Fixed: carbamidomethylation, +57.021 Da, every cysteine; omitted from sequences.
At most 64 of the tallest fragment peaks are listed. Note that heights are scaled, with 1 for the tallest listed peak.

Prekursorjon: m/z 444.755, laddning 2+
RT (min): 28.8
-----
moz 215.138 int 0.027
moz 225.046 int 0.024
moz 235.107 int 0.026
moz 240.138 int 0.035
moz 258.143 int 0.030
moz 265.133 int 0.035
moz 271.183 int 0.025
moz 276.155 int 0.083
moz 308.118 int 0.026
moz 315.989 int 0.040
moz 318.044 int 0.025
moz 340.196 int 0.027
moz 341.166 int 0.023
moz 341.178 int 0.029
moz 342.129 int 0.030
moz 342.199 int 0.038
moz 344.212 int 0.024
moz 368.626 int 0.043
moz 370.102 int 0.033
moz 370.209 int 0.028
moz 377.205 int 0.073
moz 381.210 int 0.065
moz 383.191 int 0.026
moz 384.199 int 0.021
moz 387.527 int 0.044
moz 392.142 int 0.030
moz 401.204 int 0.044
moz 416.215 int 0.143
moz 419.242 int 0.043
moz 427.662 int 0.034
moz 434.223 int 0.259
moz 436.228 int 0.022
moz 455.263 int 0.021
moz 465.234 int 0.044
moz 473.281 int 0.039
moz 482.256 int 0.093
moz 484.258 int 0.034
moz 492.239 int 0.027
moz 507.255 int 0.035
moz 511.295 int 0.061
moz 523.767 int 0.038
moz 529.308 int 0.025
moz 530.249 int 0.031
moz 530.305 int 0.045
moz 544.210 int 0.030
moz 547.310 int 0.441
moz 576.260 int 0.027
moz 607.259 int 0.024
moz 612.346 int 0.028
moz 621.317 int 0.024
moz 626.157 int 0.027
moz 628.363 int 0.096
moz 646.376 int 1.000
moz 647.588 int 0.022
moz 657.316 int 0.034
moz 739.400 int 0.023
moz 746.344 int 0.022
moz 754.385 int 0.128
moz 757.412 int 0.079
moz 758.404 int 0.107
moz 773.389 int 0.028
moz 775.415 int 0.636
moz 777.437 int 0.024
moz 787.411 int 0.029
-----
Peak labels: 215.138: a2; 258.143: y2-H2O; 276.155: y2; 342.199: b3; 377.205: y3; 401.204: int LGTE; 416.215: y4-H2O; 434.223: y4; 529.308: y5-H2O; 547.310: y5; 628.363: y6-H2O; 646.376: y6; 757.412: y7-H2O; 758.404: y7-NH3; 775.415: y7
Plausible peptides:
1. IEVLGTEK - 0.99
Modified residues: none
Molecular formula: C39H69N9O14
Explained intensity: 65%
Cleavages seen: 6 of 7
Order taken from the database: E7-K8

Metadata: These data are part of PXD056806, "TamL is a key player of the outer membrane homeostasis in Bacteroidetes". The sample was prepared from Flavobacterium johnsoniae. Protein digestion was performed with trypsin. Mass spectrometer used: timsTOF Pro.